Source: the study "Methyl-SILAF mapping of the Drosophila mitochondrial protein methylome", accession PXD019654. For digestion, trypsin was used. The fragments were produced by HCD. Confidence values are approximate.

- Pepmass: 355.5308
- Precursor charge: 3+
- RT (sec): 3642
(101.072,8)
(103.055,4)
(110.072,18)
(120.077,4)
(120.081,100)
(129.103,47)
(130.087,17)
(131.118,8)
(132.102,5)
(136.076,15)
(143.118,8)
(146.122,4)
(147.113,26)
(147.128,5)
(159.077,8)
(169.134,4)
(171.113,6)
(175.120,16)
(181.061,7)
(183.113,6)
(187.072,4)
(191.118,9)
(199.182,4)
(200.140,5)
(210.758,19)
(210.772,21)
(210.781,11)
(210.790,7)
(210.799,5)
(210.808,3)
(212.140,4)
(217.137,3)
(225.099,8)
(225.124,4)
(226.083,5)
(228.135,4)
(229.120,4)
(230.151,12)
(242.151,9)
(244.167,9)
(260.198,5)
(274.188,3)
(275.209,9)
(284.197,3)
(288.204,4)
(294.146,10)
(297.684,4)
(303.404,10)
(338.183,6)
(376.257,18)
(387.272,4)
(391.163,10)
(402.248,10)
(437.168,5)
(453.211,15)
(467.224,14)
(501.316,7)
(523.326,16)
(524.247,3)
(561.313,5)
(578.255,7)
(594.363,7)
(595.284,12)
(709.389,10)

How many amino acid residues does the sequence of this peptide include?
9 amino acid residues.

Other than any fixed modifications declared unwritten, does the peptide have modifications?
No, none to report.

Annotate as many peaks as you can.
a1 101.072, imm(F) 120.081, y1-H2O 129.103, y1-NH3 130.087, y1 147.113, b2-H2O 225.099, b2-NH3 226.083, y2 275.209, y5(2+) 297.684, b3-H2O 338.183, y3 376.257, b4-H2O 453.211, y4 523.326, b5-H2O 524.247, y5 594.363, y6 709.389

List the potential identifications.
* QNLDAFTKK [99%]

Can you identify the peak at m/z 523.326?
The signal at m/z 523.326 corresponds to y4, namely the last 4 residues (FTKK), charge 1+.

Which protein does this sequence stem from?
Dihydrolipoyllysine-residue succinyltransferase component of 2-oxoglutarate dehydrogenase complex, mitochondrial (Dlst, Q9VGQ1), residues 282 to 290.

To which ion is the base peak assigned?
The signal at m/z 120.081 corresponds to imm(F), namely the immonium ion of phenylalanine.

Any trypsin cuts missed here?
Number missed: 1, directly after K8.